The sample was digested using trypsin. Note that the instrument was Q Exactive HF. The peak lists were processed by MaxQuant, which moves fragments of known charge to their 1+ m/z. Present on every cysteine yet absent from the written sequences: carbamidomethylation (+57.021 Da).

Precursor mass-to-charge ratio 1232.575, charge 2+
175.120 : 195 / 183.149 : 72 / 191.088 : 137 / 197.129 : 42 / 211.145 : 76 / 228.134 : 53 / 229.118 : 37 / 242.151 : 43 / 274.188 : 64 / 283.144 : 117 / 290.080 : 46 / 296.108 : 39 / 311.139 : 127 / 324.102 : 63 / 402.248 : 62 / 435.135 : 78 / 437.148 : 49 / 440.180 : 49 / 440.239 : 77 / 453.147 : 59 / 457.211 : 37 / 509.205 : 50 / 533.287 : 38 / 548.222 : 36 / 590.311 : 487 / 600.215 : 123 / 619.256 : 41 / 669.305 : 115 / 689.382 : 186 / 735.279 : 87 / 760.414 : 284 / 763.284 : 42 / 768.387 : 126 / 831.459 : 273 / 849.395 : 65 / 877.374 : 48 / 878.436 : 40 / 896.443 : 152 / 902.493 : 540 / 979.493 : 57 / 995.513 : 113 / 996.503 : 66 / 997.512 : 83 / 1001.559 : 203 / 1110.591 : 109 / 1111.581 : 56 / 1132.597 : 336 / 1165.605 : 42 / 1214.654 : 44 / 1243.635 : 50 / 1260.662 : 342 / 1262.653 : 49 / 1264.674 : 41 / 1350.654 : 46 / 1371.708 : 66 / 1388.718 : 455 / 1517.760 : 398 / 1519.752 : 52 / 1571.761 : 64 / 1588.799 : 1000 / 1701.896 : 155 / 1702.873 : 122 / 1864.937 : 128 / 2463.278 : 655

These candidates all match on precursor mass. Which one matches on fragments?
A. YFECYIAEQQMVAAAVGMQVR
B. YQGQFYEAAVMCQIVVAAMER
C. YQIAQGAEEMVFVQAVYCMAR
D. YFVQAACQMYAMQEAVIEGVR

Option A.

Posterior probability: 0.99
Assigned peaks: y1 (175.120); QV internal (228.134); VAA internal (242.151); y2 (274.188); a2 (283.144); EC internal (290.080); CY-CO internal (296.108); b2 (311.139); CY internal (324.102); y3 (402.248); ECY-H2O internal (435.135); FEC internal (437.148); b3 (440.180); ECY internal (453.147); y4 (533.287); y5 (590.311); b4 (600.215); y6 (689.382); a5 (735.279); y7 (760.414); b5 (763.284); y8 (831.459); y9 (902.493); y10 (1001.559); y11 (1132.597); y12-NH3 (1243.635); y12 (1260.662); y13-NH3 (1371.708); y13 (1388.718); y14 (1517.760); y15-NH3 (1571.761); y15 (1588.799); y16 (1701.896); y17 (1864.937)